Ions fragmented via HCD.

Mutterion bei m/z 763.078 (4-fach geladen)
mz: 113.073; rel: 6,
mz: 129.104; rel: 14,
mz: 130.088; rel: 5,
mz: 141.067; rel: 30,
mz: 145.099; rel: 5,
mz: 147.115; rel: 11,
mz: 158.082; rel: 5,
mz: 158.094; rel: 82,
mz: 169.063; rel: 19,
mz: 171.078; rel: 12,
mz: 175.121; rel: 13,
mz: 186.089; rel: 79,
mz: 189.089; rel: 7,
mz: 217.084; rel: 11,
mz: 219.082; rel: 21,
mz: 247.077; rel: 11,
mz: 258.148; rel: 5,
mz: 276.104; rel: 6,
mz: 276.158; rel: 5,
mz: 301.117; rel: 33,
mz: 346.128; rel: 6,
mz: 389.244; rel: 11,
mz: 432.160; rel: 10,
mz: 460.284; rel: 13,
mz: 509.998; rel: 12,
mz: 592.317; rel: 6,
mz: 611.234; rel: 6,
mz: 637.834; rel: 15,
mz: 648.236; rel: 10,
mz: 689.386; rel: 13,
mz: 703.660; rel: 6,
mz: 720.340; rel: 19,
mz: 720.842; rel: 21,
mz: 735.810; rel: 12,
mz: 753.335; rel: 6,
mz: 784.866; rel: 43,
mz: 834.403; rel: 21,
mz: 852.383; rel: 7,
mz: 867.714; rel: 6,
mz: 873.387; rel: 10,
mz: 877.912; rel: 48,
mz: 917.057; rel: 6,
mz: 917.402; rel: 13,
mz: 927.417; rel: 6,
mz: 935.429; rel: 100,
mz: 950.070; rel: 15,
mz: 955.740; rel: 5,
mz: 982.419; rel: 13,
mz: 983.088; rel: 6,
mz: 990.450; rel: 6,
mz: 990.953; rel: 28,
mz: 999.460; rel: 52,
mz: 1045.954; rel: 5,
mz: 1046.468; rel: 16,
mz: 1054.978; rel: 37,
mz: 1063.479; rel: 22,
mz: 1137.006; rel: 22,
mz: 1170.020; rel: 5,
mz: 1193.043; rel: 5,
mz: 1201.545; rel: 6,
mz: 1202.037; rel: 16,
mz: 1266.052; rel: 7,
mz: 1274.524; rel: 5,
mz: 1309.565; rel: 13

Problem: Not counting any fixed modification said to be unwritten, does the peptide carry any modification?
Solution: Yes. To be listed: oxidation on M8 and carbamidomethylation on C15.

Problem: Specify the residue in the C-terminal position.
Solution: E (glutamate).

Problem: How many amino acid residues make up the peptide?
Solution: Residue count: 26.

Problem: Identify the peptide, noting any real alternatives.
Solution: NADMSEEM[Oxidation]QQDSVEC[Carbamidomethyl]ATQALEKYNIE (fairly confident, 95%)

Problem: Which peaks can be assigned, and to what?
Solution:
y(12)++: 720.34
y(13)++ +E: 784.87
y(14)++ +V: 834.40
y(15)++ +S: 877.91
y(16)++ +D: 935.43
y(17)++ +Q: 999.46
y(18)++ +Q: 1063.48
y(19)++ +M[Oxidation]: 1137.01
y(20)++ +E: 1201.55
y(21)++ +E: 1266.05
y(22)++ +S: 1309.57
b(2) +NA: 186.09
b(3) +D: 301.12
b(4) +M: 432.16
b(6) +SE: 648.24
y(17)-H2O++: 990.45
y(17)-NH3++: 990.95
y(18)-NH3++: 1054.98
b(2)-NH3: 169.06
a(2): 158.09
internal SE-CO: 189.09
internal SE: 217.08
internal MS: 219.08
internal DM: 247.08
internal M[Oxidation]Q: 276.10
y(12)++ 13C: 720.84
y(20)++ 13C: 1202.04

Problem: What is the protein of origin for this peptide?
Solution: Dynein light chain 1, cytoplasmic (DYNLL1, P63167), residues 10 to 35.

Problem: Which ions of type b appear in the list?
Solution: b2, b3, b4 and b6.